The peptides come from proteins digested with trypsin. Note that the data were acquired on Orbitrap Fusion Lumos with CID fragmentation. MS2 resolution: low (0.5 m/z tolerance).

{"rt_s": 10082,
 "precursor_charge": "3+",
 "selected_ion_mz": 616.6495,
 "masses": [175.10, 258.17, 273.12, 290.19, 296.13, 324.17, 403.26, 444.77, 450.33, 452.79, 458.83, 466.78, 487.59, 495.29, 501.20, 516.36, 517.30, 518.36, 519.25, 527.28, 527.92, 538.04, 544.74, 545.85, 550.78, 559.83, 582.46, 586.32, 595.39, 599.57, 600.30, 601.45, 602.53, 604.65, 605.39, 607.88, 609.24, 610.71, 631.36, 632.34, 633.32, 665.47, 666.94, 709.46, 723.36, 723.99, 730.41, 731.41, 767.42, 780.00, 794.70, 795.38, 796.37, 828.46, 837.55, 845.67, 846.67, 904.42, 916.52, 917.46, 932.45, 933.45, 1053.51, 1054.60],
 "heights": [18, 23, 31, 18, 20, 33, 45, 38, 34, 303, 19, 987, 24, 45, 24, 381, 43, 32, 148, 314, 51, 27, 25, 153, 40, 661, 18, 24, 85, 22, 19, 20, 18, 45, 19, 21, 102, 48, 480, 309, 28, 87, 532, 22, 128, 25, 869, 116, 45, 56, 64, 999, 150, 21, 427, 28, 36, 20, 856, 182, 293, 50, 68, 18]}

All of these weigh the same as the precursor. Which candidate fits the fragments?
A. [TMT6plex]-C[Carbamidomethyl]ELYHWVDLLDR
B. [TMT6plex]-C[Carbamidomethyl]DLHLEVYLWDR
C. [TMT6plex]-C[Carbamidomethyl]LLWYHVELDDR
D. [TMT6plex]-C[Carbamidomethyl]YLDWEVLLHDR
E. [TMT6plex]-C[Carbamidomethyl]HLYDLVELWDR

Best fit: A

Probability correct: 0.99
Peak assignments: 175.10 = y(1) | 273.12 = y(2)-17 | 290.19 = y(2) | 403.26 = y(3) | 466.78 = b(5)^2 | 501.20 = b(2)-18 | 516.36 = y(4) | 517.30 = y(4) M+1 | 519.25 = b(2) | 527.28 = y(8)^2 | 550.78 = b(6)-18^2 | 559.83 = b(6)^2 | 609.24 = b(7)^2 or y(9)^2 | 631.36 = y(5) | 665.47 = y(10)^2 | 666.94 = b(8)^2 | 723.36 = b(9)^2 | 730.41 = y(6) | 731.41 = y(6) M+1 | 767.42 = a(4) | 780.00 = b(10)^2 | 795.38 = b(4) | 796.37 = b(4) M+1 | 828.46 = b(11)-18^2 | 837.55 = b(11)^2 | 916.52 = y(7) | 917.46 = y(7) M+1 | 932.45 = b(5) | 933.45 = b(5) M+1 | 1053.51 = y(8) | 1054.60 = y(8) M+1